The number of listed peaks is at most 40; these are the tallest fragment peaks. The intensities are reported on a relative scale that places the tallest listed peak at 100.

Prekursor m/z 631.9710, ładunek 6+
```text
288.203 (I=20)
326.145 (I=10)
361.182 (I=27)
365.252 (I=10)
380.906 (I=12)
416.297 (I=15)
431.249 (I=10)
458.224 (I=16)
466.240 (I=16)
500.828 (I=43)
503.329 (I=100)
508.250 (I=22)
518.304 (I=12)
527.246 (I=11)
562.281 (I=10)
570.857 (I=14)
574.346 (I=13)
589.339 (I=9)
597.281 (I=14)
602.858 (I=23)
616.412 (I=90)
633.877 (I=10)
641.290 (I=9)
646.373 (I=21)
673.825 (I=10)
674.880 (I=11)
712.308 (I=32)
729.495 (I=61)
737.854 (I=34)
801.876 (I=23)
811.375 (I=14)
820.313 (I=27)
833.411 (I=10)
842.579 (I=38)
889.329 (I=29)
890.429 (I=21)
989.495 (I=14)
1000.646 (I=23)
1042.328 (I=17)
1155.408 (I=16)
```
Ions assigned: 288.203 -> y2, 326.145 -> int THS, 365.252 -> y6²⁺, 416.297 -> y3, 431.249 -> y12³⁺, 458.224 -> b4, 500.828 -> y9²⁺, 503.329 -> y4, 527.246 -> b5-H2O, 570.857 -> y11-CH4SO²⁺, 574.346 -> y10²⁺, 602.858 -> y11²⁺, 616.412 -> y5, 646.373 -> y12²⁺, 674.880 -> y13²⁺, 729.495 -> y6, 820.313 -> b7, 842.579 -> y7, 1000.646 -> y9, 1042.328 -> b8, 1155.408 -> b9
Likeliest peptide: KEAESC(cam)DC(cys)LQGFQLTHSLGGGTGSGM(ox)GTLLISKIR
Chance of being right: 20%
Runners-up: KEAESC(cam)DC(cys)LQGFQLTHSLGGGTGSGM(ox)GTLLLSKIR [20%]; other [60%]
The sequence fits with Ile and with Leu.
Observed mass: 3785.782 Da

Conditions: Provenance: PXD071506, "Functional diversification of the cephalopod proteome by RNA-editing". Organisms in this study: Homo sapiens and Doryteuthis pealeii. The protease here was trypsin. MS instrument: Orbitrap Exploris 480 | fragmentation: HCD.